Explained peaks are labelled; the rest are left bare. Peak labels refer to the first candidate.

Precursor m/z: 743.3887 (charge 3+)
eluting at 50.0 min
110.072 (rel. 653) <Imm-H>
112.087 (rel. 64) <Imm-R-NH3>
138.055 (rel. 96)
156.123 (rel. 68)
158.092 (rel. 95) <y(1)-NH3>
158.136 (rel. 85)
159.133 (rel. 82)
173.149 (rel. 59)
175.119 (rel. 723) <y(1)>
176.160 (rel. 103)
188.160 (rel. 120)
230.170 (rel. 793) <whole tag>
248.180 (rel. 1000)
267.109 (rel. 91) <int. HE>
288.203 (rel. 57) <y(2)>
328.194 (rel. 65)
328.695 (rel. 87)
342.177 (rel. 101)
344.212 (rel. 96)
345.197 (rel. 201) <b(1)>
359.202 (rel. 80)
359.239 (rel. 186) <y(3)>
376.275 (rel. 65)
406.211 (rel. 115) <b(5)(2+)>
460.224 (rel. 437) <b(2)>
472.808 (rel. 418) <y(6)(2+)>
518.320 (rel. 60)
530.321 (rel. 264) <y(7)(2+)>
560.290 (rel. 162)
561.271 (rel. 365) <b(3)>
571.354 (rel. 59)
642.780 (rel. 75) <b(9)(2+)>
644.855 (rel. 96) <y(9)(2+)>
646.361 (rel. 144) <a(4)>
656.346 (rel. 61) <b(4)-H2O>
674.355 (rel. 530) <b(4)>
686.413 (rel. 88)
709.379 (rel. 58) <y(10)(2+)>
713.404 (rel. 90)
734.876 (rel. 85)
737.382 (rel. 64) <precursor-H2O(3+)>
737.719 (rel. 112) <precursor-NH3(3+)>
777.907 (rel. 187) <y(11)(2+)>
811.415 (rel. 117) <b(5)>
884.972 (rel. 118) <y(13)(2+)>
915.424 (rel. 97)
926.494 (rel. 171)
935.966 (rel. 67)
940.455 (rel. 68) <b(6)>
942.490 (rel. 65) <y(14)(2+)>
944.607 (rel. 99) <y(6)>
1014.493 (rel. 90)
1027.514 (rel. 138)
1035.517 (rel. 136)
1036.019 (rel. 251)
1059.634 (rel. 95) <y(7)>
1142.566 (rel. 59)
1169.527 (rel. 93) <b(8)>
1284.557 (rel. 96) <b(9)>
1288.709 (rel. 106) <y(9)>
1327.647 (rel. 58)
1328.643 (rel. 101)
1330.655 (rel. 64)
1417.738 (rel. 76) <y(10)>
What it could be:
- [TMT6plex]-DDTIHENDDVK[TMT6plex]EAIR, high
Mods: a TMT 6/10/11-plex tag on the N-terminus and a TMT 6/10/11-plex tag on K11
Formula: C88[13C]8H156N24[15N]2O34
Calculated monoisotopic mass: 2227.1486 Da
Mass error: -2.0 ppm
Intensity explained: 63%
Bond coverage: 11 of 14
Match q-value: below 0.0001
Source protein: Cytochrome b-c1 complex subunit 7 (UQCRB, F6Z0Q3)

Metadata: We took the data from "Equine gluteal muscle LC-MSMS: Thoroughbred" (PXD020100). The sample under study is from Equus caballus. Conditions of this sample: strain: Thoroughbred; material: gluteus medius muscle; mixed groups: 5 RER-susceptible and 5 control horses in one TMT11 multiplex. Proteins were proteolysed with trypsin. Measurements were performed with Q Exactive HF as the instrument.